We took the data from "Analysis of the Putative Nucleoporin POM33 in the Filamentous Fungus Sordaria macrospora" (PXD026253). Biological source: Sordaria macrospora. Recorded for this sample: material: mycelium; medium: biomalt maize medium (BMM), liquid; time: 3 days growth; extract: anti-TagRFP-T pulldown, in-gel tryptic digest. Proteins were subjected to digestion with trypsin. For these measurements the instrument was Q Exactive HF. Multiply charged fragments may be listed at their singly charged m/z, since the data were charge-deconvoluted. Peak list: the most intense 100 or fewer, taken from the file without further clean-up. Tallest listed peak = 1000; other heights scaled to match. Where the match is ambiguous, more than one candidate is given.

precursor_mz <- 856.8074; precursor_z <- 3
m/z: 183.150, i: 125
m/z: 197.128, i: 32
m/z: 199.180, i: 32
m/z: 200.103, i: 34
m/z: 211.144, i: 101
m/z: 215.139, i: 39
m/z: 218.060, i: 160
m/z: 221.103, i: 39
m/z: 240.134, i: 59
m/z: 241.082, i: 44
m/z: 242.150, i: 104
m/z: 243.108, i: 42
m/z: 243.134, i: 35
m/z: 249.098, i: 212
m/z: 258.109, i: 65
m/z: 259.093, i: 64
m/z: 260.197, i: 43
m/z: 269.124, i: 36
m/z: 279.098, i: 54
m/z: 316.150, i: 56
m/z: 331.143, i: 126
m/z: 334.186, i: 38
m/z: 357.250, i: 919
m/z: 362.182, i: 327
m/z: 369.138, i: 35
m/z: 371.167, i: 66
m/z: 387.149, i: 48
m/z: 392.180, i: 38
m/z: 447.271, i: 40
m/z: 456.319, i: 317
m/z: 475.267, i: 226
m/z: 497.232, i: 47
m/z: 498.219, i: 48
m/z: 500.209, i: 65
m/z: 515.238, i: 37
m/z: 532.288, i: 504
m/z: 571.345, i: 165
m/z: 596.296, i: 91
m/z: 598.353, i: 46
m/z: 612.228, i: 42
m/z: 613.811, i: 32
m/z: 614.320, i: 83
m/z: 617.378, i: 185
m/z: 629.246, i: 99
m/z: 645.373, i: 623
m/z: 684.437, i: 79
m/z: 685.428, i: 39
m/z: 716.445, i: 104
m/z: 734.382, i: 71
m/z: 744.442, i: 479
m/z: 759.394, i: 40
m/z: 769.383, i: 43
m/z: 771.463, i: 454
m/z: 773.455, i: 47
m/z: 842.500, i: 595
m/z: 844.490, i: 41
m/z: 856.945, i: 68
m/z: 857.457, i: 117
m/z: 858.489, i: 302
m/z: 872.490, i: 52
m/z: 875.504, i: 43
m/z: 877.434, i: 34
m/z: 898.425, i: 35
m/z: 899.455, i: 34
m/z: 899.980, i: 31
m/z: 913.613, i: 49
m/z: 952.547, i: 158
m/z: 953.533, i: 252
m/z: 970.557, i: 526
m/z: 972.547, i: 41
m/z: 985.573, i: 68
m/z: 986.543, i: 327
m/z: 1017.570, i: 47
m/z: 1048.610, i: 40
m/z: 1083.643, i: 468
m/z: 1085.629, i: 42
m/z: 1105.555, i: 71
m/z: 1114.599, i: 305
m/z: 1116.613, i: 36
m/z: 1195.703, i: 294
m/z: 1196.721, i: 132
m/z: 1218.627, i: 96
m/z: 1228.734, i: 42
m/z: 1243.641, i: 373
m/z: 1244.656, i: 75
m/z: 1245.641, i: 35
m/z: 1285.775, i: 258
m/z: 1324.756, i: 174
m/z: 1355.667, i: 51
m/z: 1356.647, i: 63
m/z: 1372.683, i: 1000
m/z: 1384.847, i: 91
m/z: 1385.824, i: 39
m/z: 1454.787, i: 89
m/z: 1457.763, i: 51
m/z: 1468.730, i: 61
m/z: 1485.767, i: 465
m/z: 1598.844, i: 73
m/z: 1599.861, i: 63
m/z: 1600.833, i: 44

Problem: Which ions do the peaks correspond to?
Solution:
260.197,y(2) +IK
357.250,y(3) +P
456.319,y(4) +V
571.345,y(5) +D
771.463,y(7) +SL
842.500,y(8) +A
970.557,y(9) +Q
1083.643,y(10) +I
1196.721,y(11) +I
249.098,b(2) +(-17.03)-QH
362.182,b(3) +I
475.267,b(4) +L
532.288,b(5) +G
645.373,b(6) +L
744.442,b(7) +V
858.489,b(8) +N
986.543,b(9) +Q
1114.599,b(10) +Q
1243.641,b(11) +E
1372.683,b(12) +E
1485.767,b(13) +I
1598.844,b(14) +I
952.547,y(9)-H2O
953.533,y(9)-NH3
613.811,b(11)-NH3(2+)
1355.667,b(12)-NH3
1468.730,b(13)-NH3
734.382,b(13)-H2O(2+)
221.103,a(2)
334.186,a(3)
447.271,a(4)
617.378,a(6)
716.445,a(7)
183.150,internal-PI-CO
197.128,internal-VP
200.103,internal-QA
211.144,internal-PI
215.139,internal-EI-CO
241.082,internal-EE-H2O
242.150,internal-IQ
243.108,internal-NQ
243.134,internal-EI
258.109,internal-QE
259.093,internal-EE
316.150,internal-SLD
369.138,internal-QEE-H2O
371.167,internal-NQQ
387.149,internal-QEE
500.209,internal-NQQE

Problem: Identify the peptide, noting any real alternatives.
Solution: (-17.03)-QHILGLVNQQEEIIQASLDVPIK
P(correct): 0.99

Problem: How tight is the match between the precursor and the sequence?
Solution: The calculated m/z equals 856.8059; accordingly, the error equals +1.7 ppm.

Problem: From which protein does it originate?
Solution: K Homology domain-containing protein (SMACR_06322, A0A8S9A2Y0), residues 619 to 641.

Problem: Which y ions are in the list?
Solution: y2, y3, y4, y5, y7, y8, y9, y10 and y11.

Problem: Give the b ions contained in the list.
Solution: b2, b3, b4, b5, b6, b7, b8, b9, b10, b11, b12, b13 and b14.